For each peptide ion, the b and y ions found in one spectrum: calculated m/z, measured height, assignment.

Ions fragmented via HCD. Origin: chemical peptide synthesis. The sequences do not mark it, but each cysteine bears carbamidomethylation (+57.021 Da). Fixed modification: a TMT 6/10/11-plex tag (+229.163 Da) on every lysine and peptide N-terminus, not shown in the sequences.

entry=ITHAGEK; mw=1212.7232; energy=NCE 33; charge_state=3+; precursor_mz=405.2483
# m/z, Intensität, Zuordnung
562.340, 1000, y3
291.184, 880, b3^2
444.302, 730, b2
633.377, 550, y4
376.276, 400, y1
505.318, 240, y2
581.361, 210, b3
343.254, 190, b1
355.213, 140, b5^2
326.703, 120, b4^2
385.722, 50, y5^2
419.735, 40, b6^2
436.245, 30, y6^2
317.192, 20, y4^2

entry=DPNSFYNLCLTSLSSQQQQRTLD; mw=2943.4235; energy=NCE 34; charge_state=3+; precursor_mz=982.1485
# m/z, Intensität, Zuordnung
1067.500, 1000, b7
790.393, 960, b5
1180.584, 620, b8
1190.576, 580, y10
345.197, 540, b1
953.457, 510, b6
643.325, 360, b4
1103.544, 320, y9
504.278, 240, y4
760.395, 240, y6
1390.692, 220, y12
1303.660, 210, y11
1491.740, 210, y13
888.453, 180, y7
1340.614, 180, b9
556.293, 130, b3
632.336, 130, y5
1016.512, 100, y8

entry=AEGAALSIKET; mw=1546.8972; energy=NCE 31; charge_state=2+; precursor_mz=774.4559
# m/z, Intensität, Zuordnung
714.927, 1000, b10^2
650.405, 480, b9^2
742.430, 320, b6
430.250, 280, b2
806.482, 270, y5
301.207, 260, b1
606.366, 200, y3
1247.704, 190, y10
1118.662, 170, y9
829.462, 160, b7
558.308, 150, b4
990.603, 140, y7
629.346, 130, b5
919.566, 130, y6
942.546, 100, b8
487.271, 80, b3
719.450, 70, y4

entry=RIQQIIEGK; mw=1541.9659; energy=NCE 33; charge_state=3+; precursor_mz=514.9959
# m/z, Intensität, Zuordnung
562.340, 1000, y3
376.276, 720, y1
491.324, 720, b6^2
434.782, 710, b5^2
433.297, 680, y2
675.424, 670, y4
555.845, 430, b7^2
378.240, 340, b4^2
788.508, 140, y5
314.211, 110, b3^2
868.557, 110, b5
755.473, 100, b4

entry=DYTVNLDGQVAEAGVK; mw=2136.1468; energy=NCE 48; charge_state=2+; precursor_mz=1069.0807
# m/z, Intensität, Zuordnung
345.197, 1000, b1
508.260, 380, b2
609.308, 370, b3
376.276, 250, y1
822.419, 120, b5
708.377, 100, b4
532.366, 90, y3
603.403, 70, y4
475.344, 40, y2
1050.531, 30, b7
732.445, 20, y5
803.482, 10, y6
935.504, 10, b6
1107.552, 10, b8

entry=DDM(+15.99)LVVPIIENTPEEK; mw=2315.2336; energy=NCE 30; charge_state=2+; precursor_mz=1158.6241
# m/z, Intensität, Zuordnung
918.480, 1000, b6
1398.768, 940, y10
731.414, 500, y4
819.412, 500, b5
460.224, 320, b2
1497.836, 210, y11
376.276, 200, y1
720.344, 180, b4
1075.547, 180, y7
946.504, 140, y6
855.498, 130, y13^2
1188.631, 130, y8
505.318, 120, y2
345.197, 100, b1
832.461, 100, y5
1128.617, 100, b8
607.260, 60, b3
1241.701, 60, b9
1596.905, 50, y12
1370.744, 40, b10
699.888, 30, y10^2
1301.715, 30, y9
1484.787, 30, b11
1585.834, 30, b12
749.422, 20, y11^2
1709.989, 20, y13
1857.024, 20, y14
634.361, 10, y3
1015.533, 10, b7

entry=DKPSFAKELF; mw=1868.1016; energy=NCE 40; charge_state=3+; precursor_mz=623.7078
# m/z, Intensität, Zuordnung
345.197, 1000, b1
762.963, 460, y9^2
351.731, 450, b2^2
1167.661, 380, y8
517.308, 310, b5^2
443.774, 250, b4^2
552.826, 210, b6^2
836.508, 200, y5
765.471, 180, y4
702.455, 150, b2
1104.645, 100, b6
983.576, 90, y6
400.258, 80, b3^2
1070.608, 80, y7
166.086, 70, y1
731.455, 60, b7^2
1033.608, 60, b5

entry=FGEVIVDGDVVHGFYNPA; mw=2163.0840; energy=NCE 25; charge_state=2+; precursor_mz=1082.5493
# m/z, Intensität, Zuordnung
989.499, 1000, b16^2
932.478, 260, b15^2
850.946, 240, b14^2
777.412, 150, b13^2
748.901, 140, b12^2
1359.736, 120, b11
805.363, 100, y7
1175.548, 70, y11
1038.025, 60, b17^2
1161.599, 60, b9
874.524, 50, b6
1260.667, 50, b10
1496.795, 50, b12
662.371, 40, b4
775.455, 40, b5
187.108, 30, y2
563.303, 30, b3
668.304, 30, y6
1003.500, 30, y9
301.151, 20, y3
377.239, 20, b1
904.431, 20, y8
1290.575, 20, y12
1389.643, 10, y13

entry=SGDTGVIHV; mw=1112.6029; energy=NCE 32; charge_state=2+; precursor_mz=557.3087
# m/z, Intensität, Zuordnung
859.472, 1000, b7
255.145, 900, y2
746.388, 850, b6
498.769, 370, b8^2
647.320, 220, b5
489.251, 160, b3
368.229, 110, y3
625.367, 50, y6
590.298, 30, b4
317.202, 10, b1

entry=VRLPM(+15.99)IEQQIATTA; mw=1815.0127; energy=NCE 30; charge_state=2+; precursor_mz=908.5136
# m/z, Intensität, Zuordnung
670.882, 1000, b9^2
762.942, 660, b11^2
727.424, 560, b10^2
813.466, 290, b12^2
191.103, 170, y2
606.852, 120, b8^2
292.150, 80, y3
598.424, 80, b3
542.823, 70, b7^2
1340.756, 70, b9
329.239, 60, b1
863.990, 50, b13^2
1084.639, 50, b7
1212.697, 50, b8
1453.840, 40, b10

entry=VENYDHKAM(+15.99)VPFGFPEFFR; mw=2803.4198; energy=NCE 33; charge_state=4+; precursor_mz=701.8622
# m/z, Intensität, Zuordnung
521.606, 1000, b9^3
554.629, 530, b10^3
695.351, 460, y5
472.594, 400, b8^3
1143.562, 330, y9
448.915, 200, b7^3
899.441, 180, y7
348.179, 170, y5^2
831.440, 170, b10^2
572.285, 150, y9^2
781.906, 150, b9^2
850.414, 110, b5
655.010, 100, b13^3
1046.509, 90, y8
494.240, 70, b6^2
636.003, 70, b12^3
672.869, 70, b7^2
469.256, 60, y3
708.388, 60, b8^2
598.298, 50, y4
704.033, 50, b14^3
175.119, 40, y1
586.980, 40, b11^3
842.420, 40, y6
329.239, 20, b1
458.281, 20, b2
621.819, 20, y10^2
652.345, 20, y14^3
909.484, 20, y13^2
982.011, 20, b13^2
1055.545, 20, b14^2
1242.631, 20, y10
322.187, 10, y2
421.713, 10, y6^2
735.387, 10, b4
953.500, 10, b12^2
978.014, 10, y14^2